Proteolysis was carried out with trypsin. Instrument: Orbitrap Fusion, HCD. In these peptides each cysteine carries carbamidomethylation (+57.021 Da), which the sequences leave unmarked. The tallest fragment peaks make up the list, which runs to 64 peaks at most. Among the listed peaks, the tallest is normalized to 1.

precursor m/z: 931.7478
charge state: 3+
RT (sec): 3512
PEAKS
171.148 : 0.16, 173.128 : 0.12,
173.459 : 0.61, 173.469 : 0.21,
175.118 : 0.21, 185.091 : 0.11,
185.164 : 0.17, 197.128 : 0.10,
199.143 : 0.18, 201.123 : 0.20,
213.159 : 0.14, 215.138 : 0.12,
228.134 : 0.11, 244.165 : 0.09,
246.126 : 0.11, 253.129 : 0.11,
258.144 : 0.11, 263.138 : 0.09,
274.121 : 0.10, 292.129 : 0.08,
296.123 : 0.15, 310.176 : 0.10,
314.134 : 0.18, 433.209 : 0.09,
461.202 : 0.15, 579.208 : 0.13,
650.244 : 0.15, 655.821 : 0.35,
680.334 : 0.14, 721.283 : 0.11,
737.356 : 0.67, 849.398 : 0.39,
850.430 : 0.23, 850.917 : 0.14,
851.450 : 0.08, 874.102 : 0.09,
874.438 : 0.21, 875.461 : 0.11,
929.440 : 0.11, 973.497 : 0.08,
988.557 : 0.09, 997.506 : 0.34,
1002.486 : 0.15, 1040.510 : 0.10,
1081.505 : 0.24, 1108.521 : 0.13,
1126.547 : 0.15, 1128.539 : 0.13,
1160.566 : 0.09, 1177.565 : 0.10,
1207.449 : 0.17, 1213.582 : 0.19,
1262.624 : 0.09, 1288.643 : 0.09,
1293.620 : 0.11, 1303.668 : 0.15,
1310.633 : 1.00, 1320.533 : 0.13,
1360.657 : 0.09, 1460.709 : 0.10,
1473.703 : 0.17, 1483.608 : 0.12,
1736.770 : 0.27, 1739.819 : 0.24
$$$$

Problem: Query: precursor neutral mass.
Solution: The expression (m/z − 1.00728) × 3 evaluates to 2792.222 Da.

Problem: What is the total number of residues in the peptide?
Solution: Number of residues: 25.

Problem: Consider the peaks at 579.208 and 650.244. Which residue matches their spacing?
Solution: A difference of 71.036 is observed; it matches alanine (A), residue mass 71.037.

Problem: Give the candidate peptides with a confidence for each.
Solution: SSM(+15.99)QEAAQNDELYPSEFLGGQNAYK
Estimated probability: 99%

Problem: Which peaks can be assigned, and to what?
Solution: 310.176 (y2); 680.334 (y6); 737.356 (y7); 997.506 (y9); 1126.547 (y10); 1213.582 (y11); 1310.633 (y12); 655.821 (y12++); 1473.703 (y13); 579.208 (b5); 650.244 (b6); 721.283 (b7); 1207.449 (b11); 1320.533 (b12); 1483.608 (b13); 185.091 (internal PS); 228.134 (internal LGG); 296.123 (internal PSE-H2O); 314.134 (internal PSE); 461.202 (internal PSEF)

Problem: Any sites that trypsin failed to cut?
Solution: None present.